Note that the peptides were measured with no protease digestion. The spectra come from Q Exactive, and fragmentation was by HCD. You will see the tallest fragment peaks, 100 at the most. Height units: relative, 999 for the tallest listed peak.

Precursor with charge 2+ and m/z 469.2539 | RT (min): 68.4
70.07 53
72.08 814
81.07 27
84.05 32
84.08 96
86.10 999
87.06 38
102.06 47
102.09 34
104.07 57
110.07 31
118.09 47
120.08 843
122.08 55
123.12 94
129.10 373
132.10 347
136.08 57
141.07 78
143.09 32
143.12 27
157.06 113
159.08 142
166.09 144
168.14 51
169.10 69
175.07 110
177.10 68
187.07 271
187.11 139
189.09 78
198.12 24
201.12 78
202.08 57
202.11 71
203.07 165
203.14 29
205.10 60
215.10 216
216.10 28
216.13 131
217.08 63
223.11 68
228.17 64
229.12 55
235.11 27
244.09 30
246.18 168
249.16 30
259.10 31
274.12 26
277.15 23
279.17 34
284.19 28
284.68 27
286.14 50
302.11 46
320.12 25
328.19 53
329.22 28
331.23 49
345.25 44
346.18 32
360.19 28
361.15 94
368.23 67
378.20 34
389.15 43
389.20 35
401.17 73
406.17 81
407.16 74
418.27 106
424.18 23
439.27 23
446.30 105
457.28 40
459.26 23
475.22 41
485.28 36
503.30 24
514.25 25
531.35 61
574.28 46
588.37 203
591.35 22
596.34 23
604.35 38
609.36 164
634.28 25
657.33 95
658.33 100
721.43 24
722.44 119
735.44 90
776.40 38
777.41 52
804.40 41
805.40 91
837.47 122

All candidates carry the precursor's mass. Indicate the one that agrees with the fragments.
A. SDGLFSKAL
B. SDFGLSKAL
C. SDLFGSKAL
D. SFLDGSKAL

B. Matching the b and y ions to the spectrum gives 7 for A, 10 for B, 7 for C and 5 for D.

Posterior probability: 99%
Fragment ions: immonium L/I = 86.10, immonium F = 120.08, y1 = 132.10, y6 = 588.37, b2 = 203.07, a2 = 175.07, y4 = 418.27, immonium K-NH3 = 84.08, y7 = 735.44, y4-NH3++ = 201.12, b4 = 407.16, y7++ = 368.23, y5 = 531.35, y3 = 331.23, b4-H2O = 389.15, y2 = 203.14, int. LSK = 329.22, int. DFG = 320.12